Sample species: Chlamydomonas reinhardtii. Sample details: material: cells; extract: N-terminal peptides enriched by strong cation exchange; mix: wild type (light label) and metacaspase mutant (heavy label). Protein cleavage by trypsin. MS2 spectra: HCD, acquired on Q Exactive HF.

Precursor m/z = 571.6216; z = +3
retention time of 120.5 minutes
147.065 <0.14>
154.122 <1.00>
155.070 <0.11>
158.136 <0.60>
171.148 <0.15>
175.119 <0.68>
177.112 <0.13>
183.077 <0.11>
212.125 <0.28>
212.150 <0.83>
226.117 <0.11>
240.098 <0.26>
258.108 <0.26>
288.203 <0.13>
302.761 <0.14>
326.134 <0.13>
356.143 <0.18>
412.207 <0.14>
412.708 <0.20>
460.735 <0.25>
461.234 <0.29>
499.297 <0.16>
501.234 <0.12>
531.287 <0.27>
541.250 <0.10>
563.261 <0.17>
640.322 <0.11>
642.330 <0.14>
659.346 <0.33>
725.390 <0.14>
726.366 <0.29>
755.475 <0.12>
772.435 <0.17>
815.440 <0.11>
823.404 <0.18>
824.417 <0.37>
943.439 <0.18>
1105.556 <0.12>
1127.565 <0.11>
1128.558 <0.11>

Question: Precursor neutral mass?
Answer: Applying (m/z − 1.00728) × 3 yields 1711.843 Da.

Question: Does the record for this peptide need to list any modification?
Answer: Modified: yes (acetylation on the N-terminus).

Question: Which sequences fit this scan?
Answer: (+42.01)-ASGLQSPEELQENLR
P(correct): 0.99

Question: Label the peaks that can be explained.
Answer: y1 at 175.119; y2 at 288.203; y4 at 531.287; y5 at 659.346; y6 at 772.435; y9 at 1127.565; b3 at 258.108; b2-18 at 183.077; b3-18 at 240.098; int(PEE) at 356.143

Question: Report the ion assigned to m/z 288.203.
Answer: Assignment for m/z 288.203: y2, i.e. the last 2 residues (LR), charge 1+.

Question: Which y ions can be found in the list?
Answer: y1, y2, y4, y5, y6 and y9.

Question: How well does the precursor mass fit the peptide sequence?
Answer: With a calculated m/z of 571.6198, the error comes to +3.1 ppm.